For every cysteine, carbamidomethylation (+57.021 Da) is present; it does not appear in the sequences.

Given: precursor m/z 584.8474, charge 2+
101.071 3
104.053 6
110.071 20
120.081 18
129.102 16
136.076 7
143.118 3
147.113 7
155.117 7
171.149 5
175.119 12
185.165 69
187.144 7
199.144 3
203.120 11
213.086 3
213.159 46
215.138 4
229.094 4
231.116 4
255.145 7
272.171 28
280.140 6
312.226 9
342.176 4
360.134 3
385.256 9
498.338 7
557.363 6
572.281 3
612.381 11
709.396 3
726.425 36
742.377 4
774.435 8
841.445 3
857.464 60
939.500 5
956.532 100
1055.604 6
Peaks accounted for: y1 +R (175.119), y2 +P (272.171), y3 +L (385.256), y4 +L (498.338), y5 +N (612.381), y6 +N (726.425), y7 +M (857.464), y8 +V (956.532), y9 +V (1055.604), b2 +IV (213.159), b3 +V (312.226), y2-NH3 (255.145), y6-NH3 (709.396), y8-NH3 (939.500), a2 (185.165), internal VV-CO (171.149), internal VV (199.144), internal VM-CO (203.120), internal NN (229.094), internal VM (231.116), internal NNL (342.176), internal MNN (360.134), imm M (104.053)
Peptide candidates:
1. IVVMNNLLPR (confidence 0.99)
Modifications: none
Molecular formula: C52H93N15O13S
Precursor error: +0.4 ppm
Intensity explained: 78%
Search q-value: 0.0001
Stretches of unproven order: none

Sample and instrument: Species: Homo sapiens. Sample details: strain: MCF7; material: whole cell lysate; extract: affinity pull-down on immobilised UNC0965 (biotinylated UNC0638). The sample was digested using trypsin. Instrument: Q Exactive. Peaks come from MaxQuant's processed lists, in which most multiply charged fragments are given as 1+.